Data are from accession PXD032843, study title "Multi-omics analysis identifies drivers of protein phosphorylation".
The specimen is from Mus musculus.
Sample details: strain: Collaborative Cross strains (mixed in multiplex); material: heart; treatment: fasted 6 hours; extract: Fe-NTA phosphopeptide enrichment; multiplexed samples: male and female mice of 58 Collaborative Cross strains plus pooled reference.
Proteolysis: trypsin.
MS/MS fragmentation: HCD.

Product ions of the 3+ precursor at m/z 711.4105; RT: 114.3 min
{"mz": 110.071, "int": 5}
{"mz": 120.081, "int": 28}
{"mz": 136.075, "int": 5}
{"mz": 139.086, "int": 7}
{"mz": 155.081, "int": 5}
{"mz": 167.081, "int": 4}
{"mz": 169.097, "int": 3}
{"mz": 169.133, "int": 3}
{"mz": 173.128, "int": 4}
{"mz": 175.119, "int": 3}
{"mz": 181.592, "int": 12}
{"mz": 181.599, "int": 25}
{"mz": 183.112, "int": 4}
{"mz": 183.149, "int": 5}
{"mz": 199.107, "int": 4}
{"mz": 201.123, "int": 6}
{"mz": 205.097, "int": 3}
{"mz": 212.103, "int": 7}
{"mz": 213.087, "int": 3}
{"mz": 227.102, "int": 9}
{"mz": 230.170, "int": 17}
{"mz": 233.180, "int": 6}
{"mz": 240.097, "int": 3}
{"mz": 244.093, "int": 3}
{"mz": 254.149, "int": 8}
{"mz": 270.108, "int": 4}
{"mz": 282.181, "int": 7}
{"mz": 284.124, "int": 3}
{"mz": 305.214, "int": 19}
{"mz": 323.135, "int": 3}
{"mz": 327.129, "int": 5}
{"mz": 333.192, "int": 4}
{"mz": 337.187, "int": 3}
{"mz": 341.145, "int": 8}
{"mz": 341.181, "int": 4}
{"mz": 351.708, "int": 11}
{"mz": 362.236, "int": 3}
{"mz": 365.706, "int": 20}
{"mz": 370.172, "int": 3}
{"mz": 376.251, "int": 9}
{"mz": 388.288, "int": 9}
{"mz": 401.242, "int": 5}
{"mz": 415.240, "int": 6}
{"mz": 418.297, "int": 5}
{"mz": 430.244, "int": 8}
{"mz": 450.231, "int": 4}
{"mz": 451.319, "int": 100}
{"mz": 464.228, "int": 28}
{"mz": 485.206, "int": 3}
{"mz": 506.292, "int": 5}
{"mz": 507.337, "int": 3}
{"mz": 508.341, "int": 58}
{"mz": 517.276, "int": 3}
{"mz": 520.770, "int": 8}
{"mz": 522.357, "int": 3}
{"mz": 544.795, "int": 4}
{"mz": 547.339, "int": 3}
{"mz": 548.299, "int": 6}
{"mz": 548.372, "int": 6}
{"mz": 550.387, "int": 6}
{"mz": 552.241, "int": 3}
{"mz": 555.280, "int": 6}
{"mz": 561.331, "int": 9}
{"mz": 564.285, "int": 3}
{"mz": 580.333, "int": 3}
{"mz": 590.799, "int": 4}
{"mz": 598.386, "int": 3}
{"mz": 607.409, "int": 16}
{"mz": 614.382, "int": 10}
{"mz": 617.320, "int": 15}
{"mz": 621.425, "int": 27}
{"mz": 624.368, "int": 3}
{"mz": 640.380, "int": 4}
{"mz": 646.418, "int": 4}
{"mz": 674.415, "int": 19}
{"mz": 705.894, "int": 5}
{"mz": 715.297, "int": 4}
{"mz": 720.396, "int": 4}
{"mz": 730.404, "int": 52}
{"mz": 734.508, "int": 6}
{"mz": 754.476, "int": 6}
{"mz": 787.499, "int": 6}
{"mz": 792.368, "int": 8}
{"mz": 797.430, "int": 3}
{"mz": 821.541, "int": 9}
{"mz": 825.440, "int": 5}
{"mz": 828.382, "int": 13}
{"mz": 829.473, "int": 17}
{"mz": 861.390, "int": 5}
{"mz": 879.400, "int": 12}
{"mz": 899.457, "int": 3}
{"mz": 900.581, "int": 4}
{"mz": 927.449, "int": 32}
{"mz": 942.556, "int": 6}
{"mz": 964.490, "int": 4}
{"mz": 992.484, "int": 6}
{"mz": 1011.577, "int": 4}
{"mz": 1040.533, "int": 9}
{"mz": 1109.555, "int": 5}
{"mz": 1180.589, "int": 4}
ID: (tmtpro)-AGDS(ph)IVLSAISILGK(tmtpro), 99%
Formula: C80[13C]14H165N18[15N]4O30P
Matched intensity: 44%
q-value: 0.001
Residues whose order the peaks leave open: G2-D3, S8-I10
Fragment annotation:
ion	m/z
y1	451.319
y2	508.341
b5-H3PO4	730.404
b6	927.449
y3	621.425
intact tag	305.214
b6-H3PO4	829.473
b4-H3PO4	617.320
b5	828.382
b7	1040.533
y5	821.541
b1	376.251
b7-H3PO4	942.556
b3	548.299
y4	734.508
int(LS)	201.123
b8-H2O	1109.555
int(LS-H2O)	183.112
b4	715.297
int(LS-CO)	173.128
b9-H2O	1180.589
a6	899.457